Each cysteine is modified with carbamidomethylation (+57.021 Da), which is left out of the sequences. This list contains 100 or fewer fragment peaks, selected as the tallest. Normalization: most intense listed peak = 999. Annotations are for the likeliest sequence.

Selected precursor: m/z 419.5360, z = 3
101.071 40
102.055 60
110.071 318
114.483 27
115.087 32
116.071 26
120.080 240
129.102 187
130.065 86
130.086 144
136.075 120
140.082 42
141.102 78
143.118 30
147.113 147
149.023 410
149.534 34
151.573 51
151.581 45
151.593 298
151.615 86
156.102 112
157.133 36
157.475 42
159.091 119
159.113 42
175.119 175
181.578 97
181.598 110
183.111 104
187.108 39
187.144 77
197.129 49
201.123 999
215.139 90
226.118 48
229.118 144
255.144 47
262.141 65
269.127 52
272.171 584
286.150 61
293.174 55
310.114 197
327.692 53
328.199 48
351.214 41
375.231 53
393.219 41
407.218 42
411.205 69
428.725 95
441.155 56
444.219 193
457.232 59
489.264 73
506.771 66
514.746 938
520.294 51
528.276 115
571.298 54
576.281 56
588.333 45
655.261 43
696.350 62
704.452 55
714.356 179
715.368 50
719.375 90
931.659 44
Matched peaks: 147.11 y1 +K; 262.14 y2 +D; 375.23 y3 +L; 489.26 y4 +N; 588.33 y5 +V; 719.38 y6 +M; 428.73 y7^2+ +H; 457.23 y8^2+ +G; 514.75 y9^2+ +D; 571.30 y10^2+ +I; 229.12 b2 +DI; 129.10 y1-H2O; 130.09 y1-NH3; 201.12 a2; 310.11 int DGH; 441.16 int DGHM; 110.07 imm. H
Interpretation: DIDGHMVNLDK [99%]
Modified residues: none
Elemental formula: C52H85N15O19S
Explained intensity: 43%
Bonds covered: 10 of 10
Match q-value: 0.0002
Source protein: Phospholipid hydroperoxide glutathione peroxidase GPX4 (GPX4, P36969)
Protein positions: 48-58
Species: Homo sapiens
Neutral mass: 1255.586 Da
Order not fixed by the main ion series: none

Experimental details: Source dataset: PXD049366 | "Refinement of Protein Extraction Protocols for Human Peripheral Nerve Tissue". Organism(s): Homo sapiens. Experimental condition: material: sural nerve tissue, fresh frozen; extract: RIPA buffer, Bullet Blender. Proteolytic enzyme: trypsin. Fragmentation was carried out by HCD, with Orbitrap Eclipse as the instrument.